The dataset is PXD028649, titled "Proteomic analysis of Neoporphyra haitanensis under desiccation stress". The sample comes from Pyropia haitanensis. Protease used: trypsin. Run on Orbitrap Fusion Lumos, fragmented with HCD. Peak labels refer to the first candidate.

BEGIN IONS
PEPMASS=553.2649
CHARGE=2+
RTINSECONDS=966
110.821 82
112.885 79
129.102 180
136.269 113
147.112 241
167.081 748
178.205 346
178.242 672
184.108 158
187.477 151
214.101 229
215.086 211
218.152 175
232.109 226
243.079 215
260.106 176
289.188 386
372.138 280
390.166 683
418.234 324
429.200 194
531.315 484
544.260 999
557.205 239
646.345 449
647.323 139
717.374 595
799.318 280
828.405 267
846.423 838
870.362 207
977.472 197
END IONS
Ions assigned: 129.10 y1-H2O, 147.11 y1, 218.15 y2, 232.11 a2, 243.08 b2-NH3, 260.11 b2, 289.19 y3, 418.23 y4, 429.20 internal EADL, 531.32 y5, 544.26 parent-H2O++, 557.21 b5-H2O, 646.35 y6, 717.37 y7, 799.32 b7-H2O, 828.41 y8-H2O, 846.42 y8, 870.36 b8-H2O, 977.47 y9
Sequence: QMEADLEAAK, near certain
Molecular formula: C45H76N12O18S | Monoisotopic mass: 1104.5121 Da | Error: +2.8 ppm | Intensity explained: 63% | Cleavages seen: 9 of 9 | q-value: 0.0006 | Observed mass: 1104.515 Da